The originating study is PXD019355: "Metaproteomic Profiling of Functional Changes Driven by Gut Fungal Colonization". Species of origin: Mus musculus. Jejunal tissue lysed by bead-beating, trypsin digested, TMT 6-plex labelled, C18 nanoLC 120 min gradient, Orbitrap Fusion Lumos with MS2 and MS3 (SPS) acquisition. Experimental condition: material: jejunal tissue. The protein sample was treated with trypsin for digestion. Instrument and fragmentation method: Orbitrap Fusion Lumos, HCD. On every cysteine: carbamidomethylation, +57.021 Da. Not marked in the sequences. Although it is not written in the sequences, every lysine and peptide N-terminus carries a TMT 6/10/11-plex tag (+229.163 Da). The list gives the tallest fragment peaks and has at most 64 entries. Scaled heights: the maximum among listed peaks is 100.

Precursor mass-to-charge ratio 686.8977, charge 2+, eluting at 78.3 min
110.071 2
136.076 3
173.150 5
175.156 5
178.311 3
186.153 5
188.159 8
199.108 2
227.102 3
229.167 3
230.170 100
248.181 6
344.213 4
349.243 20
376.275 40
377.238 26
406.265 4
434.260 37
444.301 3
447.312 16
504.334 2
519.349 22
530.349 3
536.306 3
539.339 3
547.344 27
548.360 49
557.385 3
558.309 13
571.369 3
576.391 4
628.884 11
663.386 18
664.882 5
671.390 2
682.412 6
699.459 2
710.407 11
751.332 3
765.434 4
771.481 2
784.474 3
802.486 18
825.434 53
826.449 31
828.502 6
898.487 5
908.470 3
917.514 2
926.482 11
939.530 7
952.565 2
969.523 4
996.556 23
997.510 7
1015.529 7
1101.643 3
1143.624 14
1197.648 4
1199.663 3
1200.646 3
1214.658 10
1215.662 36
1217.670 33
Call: FGIYDTAK (prob. 0.99)
Calculated monoisotopic mass: 1371.7804 Da
Share of listed intensity explained: 67%
Bonds covered: 7 of 7
Protein: ADP/ATP translocase 2 (Slc25a5, P51881)
Taxon: Mus musculus
Observed mass: 1371.781 Da
Peptide ends: one end was not made by the enzyme
Fragment annotation: 376.275 y1; 447.312 y2; 548.360 y3; 663.386 y4; 826.449 y5; 939.530 y6; 996.556 y7; 377.238 b1; 434.260 b2; 547.344 b3; 710.407 b4; 825.434 b5; 926.482 b6; 997.510 b7; 530.349 y3-H2O; 908.470 b6-H2O; 349.243 a1; 406.265 a2; 519.349 a3; 682.412 a4; 898.487 a6; 969.523 a7; 136.076 Imm-Y; 230.170 cleaved tag